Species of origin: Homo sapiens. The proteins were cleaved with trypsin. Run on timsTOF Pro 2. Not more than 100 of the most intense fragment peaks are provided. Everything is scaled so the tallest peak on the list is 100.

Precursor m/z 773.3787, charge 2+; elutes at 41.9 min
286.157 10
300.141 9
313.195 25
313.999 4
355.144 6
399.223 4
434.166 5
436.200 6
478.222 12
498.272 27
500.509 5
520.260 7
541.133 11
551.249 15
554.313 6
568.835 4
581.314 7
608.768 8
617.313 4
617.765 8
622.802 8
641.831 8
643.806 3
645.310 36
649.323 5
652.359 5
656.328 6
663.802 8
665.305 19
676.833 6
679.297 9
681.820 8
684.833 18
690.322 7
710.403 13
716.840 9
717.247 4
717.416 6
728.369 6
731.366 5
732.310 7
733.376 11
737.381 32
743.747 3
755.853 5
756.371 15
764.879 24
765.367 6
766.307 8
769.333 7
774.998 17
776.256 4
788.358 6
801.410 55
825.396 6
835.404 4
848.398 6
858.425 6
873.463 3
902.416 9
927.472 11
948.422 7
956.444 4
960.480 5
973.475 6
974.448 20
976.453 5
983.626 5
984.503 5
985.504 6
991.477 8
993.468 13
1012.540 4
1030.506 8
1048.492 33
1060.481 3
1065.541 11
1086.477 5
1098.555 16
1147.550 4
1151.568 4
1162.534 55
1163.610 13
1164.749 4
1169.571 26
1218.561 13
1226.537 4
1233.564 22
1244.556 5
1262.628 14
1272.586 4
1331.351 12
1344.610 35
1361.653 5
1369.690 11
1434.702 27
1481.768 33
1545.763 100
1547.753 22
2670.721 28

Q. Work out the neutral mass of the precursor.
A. (m/z − 1.00728) × 2 = 1544.743 Da.

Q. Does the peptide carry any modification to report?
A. Yes. On the peptide: oxidation to kynurenine on W7 and oxidation on M10.

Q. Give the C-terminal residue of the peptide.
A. Arginine [R].

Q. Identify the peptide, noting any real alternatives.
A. LAQANGW(kyn)GVM(ox)VSHR
Confidence in the match: 0.90

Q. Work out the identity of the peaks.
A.
mz,ion
1545.763,precursor
1162.534,y10
801.410,y7
645.310,y5
1344.610,y12-17
1048.492,b10
498.272,b5
764.879,precursor-17^2
1233.564,y11
974.448,y8-17
927.472,y8-64
716.840,y13^2
608.768,y11-17^2
991.477,y8
1030.506,y9-18
581.314,y5-64
973.475,y8-18
985.504,y9-64 isotope
1361.653,y12
984.503,y9-64
1147.550,b11